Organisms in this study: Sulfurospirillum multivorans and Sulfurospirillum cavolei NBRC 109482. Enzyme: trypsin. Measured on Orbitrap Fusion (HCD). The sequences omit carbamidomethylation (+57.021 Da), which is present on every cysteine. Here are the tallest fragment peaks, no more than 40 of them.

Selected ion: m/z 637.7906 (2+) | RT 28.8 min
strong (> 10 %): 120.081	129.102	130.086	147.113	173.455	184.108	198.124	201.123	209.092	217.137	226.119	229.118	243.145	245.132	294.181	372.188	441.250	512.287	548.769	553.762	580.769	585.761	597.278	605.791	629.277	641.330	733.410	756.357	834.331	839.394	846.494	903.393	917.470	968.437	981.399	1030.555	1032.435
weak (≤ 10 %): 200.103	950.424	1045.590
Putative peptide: NKEM[Oxidation]DEAFFK
Probability: 99%
Modified residues: oxidation on M4
Elemental formula: C56H83N13O19S
Theoretical neutral mass: 1273.5649 Da
Mass error: +1.4 ppm
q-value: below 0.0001
From protein: Periplasmic protein (SMUL_0841, A0AA86AKW7)
Location: 89-98
Neutral mass: 1273.567 Da
Ion assignments: 147.113 -> y1+; 294.181 -> y2+; 441.250 -> y3+; 512.287 -> y4+; 641.330 -> y5+; 756.357 -> y6+; 903.393 -> y7+; 1032.435 -> y8+; 580.769 -> y9++; 243.145 -> b2+; 372.188 -> b3+; 834.331 -> b7+; 981.399 -> b8+; 129.102 -> y1-H2O+; 130.086 -> y1-NH3+; 839.394 -> y7-CH4SO+; 968.437 -> y8-CH4SO+; 548.769 -> y9-CH4SO++; 226.119 -> b2-NH3+; 605.791 -> precursor-CH4SO++; 629.277 -> precursor-NH3++; 120.081 -> immonium F